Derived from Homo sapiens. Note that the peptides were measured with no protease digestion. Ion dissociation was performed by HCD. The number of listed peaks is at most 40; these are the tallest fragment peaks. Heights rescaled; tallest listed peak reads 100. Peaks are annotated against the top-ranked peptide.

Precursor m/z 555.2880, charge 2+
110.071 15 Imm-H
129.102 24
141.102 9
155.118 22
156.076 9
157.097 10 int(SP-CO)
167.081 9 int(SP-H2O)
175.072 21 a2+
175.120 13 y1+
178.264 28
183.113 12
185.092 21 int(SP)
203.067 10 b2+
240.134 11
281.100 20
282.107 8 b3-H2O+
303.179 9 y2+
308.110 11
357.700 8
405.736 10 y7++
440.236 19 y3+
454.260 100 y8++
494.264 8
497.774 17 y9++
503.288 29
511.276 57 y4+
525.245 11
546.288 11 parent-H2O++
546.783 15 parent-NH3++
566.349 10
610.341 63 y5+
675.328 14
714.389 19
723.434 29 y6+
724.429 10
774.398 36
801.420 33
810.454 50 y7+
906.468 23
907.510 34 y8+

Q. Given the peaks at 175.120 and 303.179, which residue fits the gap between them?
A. The observed gap, 128.059, agrees with the residue mass of glutamine (Q), 128.059.

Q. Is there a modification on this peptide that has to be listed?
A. The answer is no.

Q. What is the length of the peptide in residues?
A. Residues: 10.

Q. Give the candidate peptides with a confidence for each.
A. DSPSLVAHQR
Match probability: 99%

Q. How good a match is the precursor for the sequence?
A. The deviation from the calculated m/z of 555.2885 is -1.0 ppm.

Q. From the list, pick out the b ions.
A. b2.